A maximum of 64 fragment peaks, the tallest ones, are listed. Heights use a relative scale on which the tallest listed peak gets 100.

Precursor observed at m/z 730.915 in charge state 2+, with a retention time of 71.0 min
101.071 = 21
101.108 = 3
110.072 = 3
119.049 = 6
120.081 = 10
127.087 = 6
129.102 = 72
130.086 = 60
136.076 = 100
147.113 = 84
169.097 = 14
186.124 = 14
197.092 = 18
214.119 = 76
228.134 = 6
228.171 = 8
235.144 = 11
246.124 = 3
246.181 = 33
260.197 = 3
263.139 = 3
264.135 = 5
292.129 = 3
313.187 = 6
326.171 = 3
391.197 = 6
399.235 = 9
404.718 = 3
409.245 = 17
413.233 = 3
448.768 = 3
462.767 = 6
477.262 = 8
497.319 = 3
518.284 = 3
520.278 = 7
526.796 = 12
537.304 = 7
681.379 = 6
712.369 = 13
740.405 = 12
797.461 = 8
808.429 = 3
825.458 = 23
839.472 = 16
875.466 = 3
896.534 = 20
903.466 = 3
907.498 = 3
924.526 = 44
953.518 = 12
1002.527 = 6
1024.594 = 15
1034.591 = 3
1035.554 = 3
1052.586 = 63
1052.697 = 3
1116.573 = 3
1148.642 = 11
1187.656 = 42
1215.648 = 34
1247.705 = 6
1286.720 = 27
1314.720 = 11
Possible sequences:
  VNVNERLVQYVK (98%)
PTMs: none
Theoretical neutral mass: 1459.8147 Da
Intensity explained: 89%
Backbone bonds with an ion: 10 of 11
Protein match: Amine oxidase [flavin-containing] A (Maoa, Q64133)
Taxon: Mus musculus
Neutral mass: 1459.815 Da
Residues the ladder does not order: E5-R6
Interpreted peaks: 147.113: y1; 246.181: y2; 409.245: y3; 537.304: y4; 1034.591: y8; 1148.642: y9; 1247.705: y10; 681.379: y11++; 214.119: b2; 313.187: b3; 712.369: b6; 825.458: b7; 413.233: b7++; 924.526: b8; 462.767: b8++; 1052.586: b9; 526.796: b9++; 1215.648: b10; 1314.720: b11; 129.102: y1-H2O; 130.086: y1-NH3; 228.171: y2-H2O; 520.278: y4-NH3; 197.092: b2-NH3; 808.429: b7-NH3; 404.718: b7-NH3++; 907.498: b8-NH3; 1035.554: b9-NH3; 518.284: b9-NH3++; 186.124: a2; 797.461: a7; 896.534: a8; 1024.594: a9; 1187.656: a10; 1286.720: a11; 228.134: internal VQ; 235.144: internal YV-CO; 263.139: internal YV; 264.135: internal QY-CO; 292.129: internal QY; 391.197: internal VQY; 399.235: internal ERL; 497.319: internal RLVQ; 101.071: Imm-Q; 101.108: Imm-K; 136.076: Imm-Y

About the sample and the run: Species sampled: Mus musculus. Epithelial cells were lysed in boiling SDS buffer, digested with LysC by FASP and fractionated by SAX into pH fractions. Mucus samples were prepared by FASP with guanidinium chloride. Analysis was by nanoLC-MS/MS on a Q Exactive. The sample: fraction: SAX fraction pH 11. MS2 fragmentation method: HCD.